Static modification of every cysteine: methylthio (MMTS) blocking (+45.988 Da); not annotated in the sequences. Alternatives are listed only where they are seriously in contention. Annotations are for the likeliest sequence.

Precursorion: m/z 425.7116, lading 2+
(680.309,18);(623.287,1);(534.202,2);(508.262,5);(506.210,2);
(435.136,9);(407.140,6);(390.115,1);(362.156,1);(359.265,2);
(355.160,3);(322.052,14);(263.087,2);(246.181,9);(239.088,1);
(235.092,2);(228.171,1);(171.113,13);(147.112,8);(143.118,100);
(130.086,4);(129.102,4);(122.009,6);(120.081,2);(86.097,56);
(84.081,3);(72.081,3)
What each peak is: 147.11 is y1 +K; 246.18 is y2 +V; 359.27 is y3 +L; 508.26 is y4 +C; 623.29 is y5 +D; 680.31 is y6 +G; 171.11 is b2 +GL; 129.10 is y1-18; 130.09 is y1-17; 228.17 is y2-18; 143.12 is a2; 235.09 is int. CL-28; 263.09 is int. CL; 322.05 is int. GDC; 362.16 is int. CLV; 435.14 is int. LGDC; 72.08 is imm V; 84.08 is imm K-17; 86.10 is imm L/I
ID: GLGDCLVK
Est. probability: 99%
Competing matches: nothing close
Monoisotopic mass: 849.4088 Da | Explained intensity: 92% | Backbone bonds with an ion: 6 of 7 | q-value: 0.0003 | Neutral mass: 849.409 Da | Order not fixed by the main ion series: G1-L2

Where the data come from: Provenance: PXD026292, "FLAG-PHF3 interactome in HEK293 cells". Species: Homo sapiens. Conditions of this sample: strain: HEK293T; material: cells (anti-FLAG immunoprecipitate); treatment: empty vector control; time: 48 h after transfection; extract: glycine eluate, trypsin digest. Digestion protease: trypsin. Spectra were acquired by HCD fragmentation; the instrument was Q Exactive.